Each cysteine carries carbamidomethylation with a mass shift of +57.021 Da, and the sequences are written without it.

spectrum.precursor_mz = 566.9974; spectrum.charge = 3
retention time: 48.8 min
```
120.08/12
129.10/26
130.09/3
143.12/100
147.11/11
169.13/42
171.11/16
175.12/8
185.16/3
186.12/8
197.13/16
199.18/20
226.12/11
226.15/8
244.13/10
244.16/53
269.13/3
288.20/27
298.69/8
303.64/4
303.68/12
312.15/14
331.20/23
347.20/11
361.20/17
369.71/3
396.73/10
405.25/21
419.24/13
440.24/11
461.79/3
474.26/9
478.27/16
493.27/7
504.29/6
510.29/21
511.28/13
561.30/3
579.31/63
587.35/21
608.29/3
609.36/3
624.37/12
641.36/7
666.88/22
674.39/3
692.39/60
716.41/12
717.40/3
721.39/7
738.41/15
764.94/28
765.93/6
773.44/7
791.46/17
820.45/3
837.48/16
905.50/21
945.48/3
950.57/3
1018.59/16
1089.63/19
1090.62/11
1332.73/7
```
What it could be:
- GLPVDKALNVLTFSPK (confidence 0.99)
Modified residues: none
Molecular formula: C79H131N19O22
Error: -0.7 ppm
Bonds covered: 14 of 15
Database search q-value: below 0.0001
Neutral mass: 1697.970 Da
Identified fragments:
```
120.08/12 imm. F
129.10/26 y(1)-H2O
130.09/3 y(1)-NH3
143.12/100 a(2)
147.11/11 y(1)
169.13/42 int. PV-CO
171.11/16 b(2)
175.12/8 ?
185.16/3 ?
186.12/8 ?
197.13/16 int. PV
199.18/20 ?
226.12/11 ?
226.15/8 y(2)-H2O
244.13/10 int. DK
244.16/53 y(2)
269.13/3 ?
288.20/27 ?
298.69/8 ?
303.64/4 ?
303.68/12 ?
312.15/14 int. PVD
331.20/23 y(3)
347.20/11 ?
361.20/17 ?
369.71/3 ?
396.73/10 ?
405.25/21 ?
419.24/13 ?
440.24/11 ?
461.79/3 ?
474.26/9 ?
478.27/16 y(4)
493.27/7 ?
504.29/6 b(10)++
510.29/21 y(14)+++
511.28/13 int. PVDKA
561.30/3 y(5)-H2O
579.31/63 y(5)
587.35/21 ?
608.29/3 ?
609.36/3 y(11)++
624.37/12 int. PVDKAL
641.36/7 ?
666.88/22 y(12)++
674.39/3 y(6)-H2O
692.39/60 y(6)
716.41/12 y(13)++
717.40/3 ?
721.39/7 ?
738.41/15 ?
764.94/28 y(14)++
765.93/6 ?
773.44/7 y(7)-H2O
791.46/17 y(7)
820.45/3 ?
837.48/16 ?
905.50/21 y(8)
945.48/3 ?
950.57/3 ?
1018.59/16 y(9)
1089.63/19 y(10)
1090.62/11 ?
1332.73/7 ?
```

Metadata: Sample origin: Burkholderia sp. H5.7(2011). Sample details: strain: SRS-46; genome: SAMN08567954; material: cells; treatment: uranyl nitrate; dose: 1000 µM uranium; time: 1 day; medium: 4 M medium with 0.04% yeast extract. The protease here was trypsin. Analysis was carried out on Q Exactive.